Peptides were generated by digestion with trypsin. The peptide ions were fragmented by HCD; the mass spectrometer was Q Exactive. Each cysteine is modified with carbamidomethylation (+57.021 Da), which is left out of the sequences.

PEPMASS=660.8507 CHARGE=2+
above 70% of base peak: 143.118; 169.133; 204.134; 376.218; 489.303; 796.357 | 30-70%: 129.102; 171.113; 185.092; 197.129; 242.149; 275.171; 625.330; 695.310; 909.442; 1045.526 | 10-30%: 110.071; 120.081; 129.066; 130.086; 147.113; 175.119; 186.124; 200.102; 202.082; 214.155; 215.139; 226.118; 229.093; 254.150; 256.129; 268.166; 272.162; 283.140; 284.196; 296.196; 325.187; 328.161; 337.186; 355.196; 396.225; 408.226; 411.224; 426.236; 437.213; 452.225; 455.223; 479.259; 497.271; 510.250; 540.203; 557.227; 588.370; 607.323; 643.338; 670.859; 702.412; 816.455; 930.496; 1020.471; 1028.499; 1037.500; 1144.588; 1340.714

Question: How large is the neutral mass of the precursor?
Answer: Subtract 1.00728 from the m/z and multiply the result by 2: 1319.687 Da.

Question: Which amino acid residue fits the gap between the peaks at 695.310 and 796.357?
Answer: Observed 101.047, residue mass 101.048, matched to threonine (T).

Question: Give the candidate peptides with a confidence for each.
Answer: GLIQITGADNYR
Probability correct: 0.99
Alternative assignments: n/a

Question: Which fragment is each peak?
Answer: a(2) 143.118 | b(2) 171.113 | y(1) 175.119 | int. ITG-H2O 254.150 | int. ITG 272.162 | b(3) 284.196 | y(3) 452.225 | y(8)^2+ 455.223 | y(9)-H2O^2+ 510.250 | y(6) 695.310 | y(7) 796.357 | y(8) 909.442 | y(9)-NH3 1020.471 | y(9) 1037.500